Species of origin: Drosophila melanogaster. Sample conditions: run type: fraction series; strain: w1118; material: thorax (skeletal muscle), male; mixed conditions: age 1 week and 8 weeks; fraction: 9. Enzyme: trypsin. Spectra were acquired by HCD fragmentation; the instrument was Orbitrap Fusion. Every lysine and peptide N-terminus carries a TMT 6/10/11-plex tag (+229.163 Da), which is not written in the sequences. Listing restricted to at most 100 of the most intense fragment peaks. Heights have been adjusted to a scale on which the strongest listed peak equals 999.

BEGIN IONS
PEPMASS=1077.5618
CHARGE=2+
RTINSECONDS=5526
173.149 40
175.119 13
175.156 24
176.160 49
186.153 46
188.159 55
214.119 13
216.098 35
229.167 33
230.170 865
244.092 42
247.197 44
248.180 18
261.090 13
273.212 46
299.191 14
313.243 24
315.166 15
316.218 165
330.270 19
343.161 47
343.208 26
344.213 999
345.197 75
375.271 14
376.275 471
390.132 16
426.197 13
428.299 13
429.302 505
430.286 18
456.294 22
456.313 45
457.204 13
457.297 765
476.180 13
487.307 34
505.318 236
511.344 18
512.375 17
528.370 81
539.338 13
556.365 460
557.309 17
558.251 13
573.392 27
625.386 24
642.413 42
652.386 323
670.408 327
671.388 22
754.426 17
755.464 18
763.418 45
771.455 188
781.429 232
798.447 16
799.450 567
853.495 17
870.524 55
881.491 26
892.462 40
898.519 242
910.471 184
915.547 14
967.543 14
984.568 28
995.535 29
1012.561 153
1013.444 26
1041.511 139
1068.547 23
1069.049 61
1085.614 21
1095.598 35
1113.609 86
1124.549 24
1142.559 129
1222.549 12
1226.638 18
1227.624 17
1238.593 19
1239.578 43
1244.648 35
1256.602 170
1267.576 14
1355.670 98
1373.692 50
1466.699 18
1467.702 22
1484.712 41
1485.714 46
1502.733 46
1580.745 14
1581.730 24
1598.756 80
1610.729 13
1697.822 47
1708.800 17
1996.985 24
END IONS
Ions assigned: y1 376.275; y2 505.318; y3 652.386; y4 781.429; y5 910.471; y6 1041.511; y7 1142.559; y8 1256.602; y9 1355.670; y10 1484.712; y11 1598.756; y12 1697.822; b1 344.213; b2 457.297; b3 556.365; b4 670.408; b5 799.450; b6 898.519; b7 1012.561; b8 1113.609; b9 1244.648; b10 1373.692; b11 1502.733; y2-H2O 487.307; y4-H2O 763.418; y5-H2O 892.462; y7-H2O 1124.549; y8-H2O 1238.593; y8-NH3 1239.578; y10-H2O 1466.699; y11-H2O 1580.745; y11-NH3 1581.730; b3-NH3 539.338; b6-NH3 881.491; b7-NH3 995.535; b8-H2O 1095.598; b9-H2O 1226.638; b9-NH3 1227.624; b11-NH3 1485.714; a1 316.218; a2 429.302; a3 528.370; a4 642.413; a5 771.455; a6 870.524; a7 984.568; a8 1085.614; prec-H2O 2+ 1068.547; prec-NH3 2+ 1069.049; int VN 214.119; int NT 216.098; int NE 244.092; int ME 261.090; int VNT 315.166; int VNE 343.161; int MEE 390.132; int NEVN 457.204; int NTME 476.180; cleaved tag 230.170; y10-H2O M+1 1467.702
Peptide call: NIVNEVNTMEEFEK
ID confidence: firm, 99%
PTMs: only the fixed ones
Formula: C88[13C]8H154N20[15N]2O31S
Theoretical neutral mass: 2153.1080 Da
Protein match: Muscle-specific protein 300 kDa (Msp300, M9MRD1)
Protein positions: 1735-1748
Species: Drosophila melanogaster
Observed mass: 2153.109 Da